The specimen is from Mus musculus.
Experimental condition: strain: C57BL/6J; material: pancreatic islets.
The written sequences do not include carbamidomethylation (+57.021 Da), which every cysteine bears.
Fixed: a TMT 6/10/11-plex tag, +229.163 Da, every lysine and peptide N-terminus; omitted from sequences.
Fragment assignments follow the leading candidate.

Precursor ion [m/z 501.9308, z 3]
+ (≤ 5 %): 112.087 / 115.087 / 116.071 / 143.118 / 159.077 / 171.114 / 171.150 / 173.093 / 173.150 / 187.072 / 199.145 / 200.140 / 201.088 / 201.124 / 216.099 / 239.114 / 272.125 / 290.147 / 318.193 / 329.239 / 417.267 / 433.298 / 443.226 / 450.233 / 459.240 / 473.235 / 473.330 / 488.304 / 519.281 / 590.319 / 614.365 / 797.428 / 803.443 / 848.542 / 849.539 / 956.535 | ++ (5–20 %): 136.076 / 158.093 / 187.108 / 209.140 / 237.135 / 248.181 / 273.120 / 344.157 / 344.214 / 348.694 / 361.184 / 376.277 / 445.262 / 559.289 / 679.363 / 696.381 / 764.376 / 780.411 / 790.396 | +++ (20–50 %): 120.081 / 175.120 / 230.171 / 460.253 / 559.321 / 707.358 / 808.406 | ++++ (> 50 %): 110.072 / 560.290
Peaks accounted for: y1 +R (175.12); y2 +D (290.15); y3 +A (361.18); y4 +V (460.25); y5 +V (559.32); y6 +H (696.38); y6^2 (348.69); y7 +T (797.43); b1 +N (344.21); b2 +T (445.26); b3 +N[Deamidated] (560.29); b4 +F (707.36); b5 +T (808.41); b6^2 +H (473.24); y1-17 (158.09); y2-17 (273.12); y3-17 (344.16); y4-17 (443.23); b5-18 (790.40); a2 (417.27); a4 (679.36); a5 (780.41); internal VA-28 (143.12); internal AD-28 (159.08); internal VA (171.11); internal VV-28 (171.15); internal AD (187.07); internal VV (199.15); internal HV-28 (209.14); internal HV (237.14); internal TH (239.11); Imm-H (110.07); Imm-R-17 (112.09); Imm-F (120.08); intact tag (230.17)
ID: NTN[Deamidated]FTHVVADR [very strong]
Modified residues: deamidation on N3
Formula: C62[13C]4H103N18[15N]O21
Error: +1.7 ppm
Explained intensity: 84%
Measured neutral mass: 1502.771 Da